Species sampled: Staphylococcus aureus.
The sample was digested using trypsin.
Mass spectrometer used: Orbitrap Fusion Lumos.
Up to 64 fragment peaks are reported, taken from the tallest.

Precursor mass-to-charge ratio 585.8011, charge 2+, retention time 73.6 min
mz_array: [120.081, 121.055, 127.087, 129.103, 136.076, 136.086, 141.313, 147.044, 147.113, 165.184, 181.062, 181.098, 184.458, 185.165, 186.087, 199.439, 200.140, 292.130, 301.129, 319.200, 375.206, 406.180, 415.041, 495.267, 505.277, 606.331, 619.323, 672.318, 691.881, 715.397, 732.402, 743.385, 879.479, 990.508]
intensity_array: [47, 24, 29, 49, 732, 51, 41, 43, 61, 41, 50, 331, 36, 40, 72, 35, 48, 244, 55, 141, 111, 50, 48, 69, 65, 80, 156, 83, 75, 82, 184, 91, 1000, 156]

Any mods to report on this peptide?
No reportable modification.

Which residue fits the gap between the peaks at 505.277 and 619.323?
Observed difference: 114.046. Matching residue: asparagine (N). Residue mass: 114.043.

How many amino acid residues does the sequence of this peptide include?
9 amino acid residues.

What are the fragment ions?
y7	879.479
imm(Y)	136.076
b2	292.130
y6	732.402
y8-NH3	990.508
y5	619.323
y3	319.200
int FLN	375.206
y8-H2O 2+	495.267
y4	505.277
y1	147.113
int NW	301.129
y1-H2O	129.103
imm(F)	120.081

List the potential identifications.
YQFLNWATK [confident]

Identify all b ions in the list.
b2.

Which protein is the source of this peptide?
Aconitate hydratase A (acnA, P63433), residues 157 to 165.